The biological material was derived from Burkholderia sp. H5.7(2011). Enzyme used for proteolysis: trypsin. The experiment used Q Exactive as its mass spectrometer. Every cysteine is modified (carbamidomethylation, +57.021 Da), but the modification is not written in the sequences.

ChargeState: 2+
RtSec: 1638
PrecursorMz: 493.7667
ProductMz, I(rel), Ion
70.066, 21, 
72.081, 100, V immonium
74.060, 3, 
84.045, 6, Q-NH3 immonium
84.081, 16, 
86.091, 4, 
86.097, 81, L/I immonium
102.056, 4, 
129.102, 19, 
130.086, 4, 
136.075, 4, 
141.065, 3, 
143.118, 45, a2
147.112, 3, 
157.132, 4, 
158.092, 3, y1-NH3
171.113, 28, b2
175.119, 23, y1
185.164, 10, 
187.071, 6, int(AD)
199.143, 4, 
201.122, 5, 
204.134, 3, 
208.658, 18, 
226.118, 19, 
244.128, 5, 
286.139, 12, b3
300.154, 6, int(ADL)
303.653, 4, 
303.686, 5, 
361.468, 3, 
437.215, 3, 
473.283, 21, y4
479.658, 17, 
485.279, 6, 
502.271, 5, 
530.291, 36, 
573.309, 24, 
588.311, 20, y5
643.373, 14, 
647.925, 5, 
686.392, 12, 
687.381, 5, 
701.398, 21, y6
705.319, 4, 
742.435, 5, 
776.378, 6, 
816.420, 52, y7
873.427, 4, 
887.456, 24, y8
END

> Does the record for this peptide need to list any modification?
No modifications to list.

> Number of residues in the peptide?
9 residues in total.

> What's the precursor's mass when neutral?
Taking the proton mass 1.00728 off the m/z and then multiplying by 2 gives 985.519 Da.

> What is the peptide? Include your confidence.
VADLDAQVR (prob. 99%)

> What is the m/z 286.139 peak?
The peak at m/z 286.139 belongs to b3, i.e. the first 3 residues (VAD), charge 1+.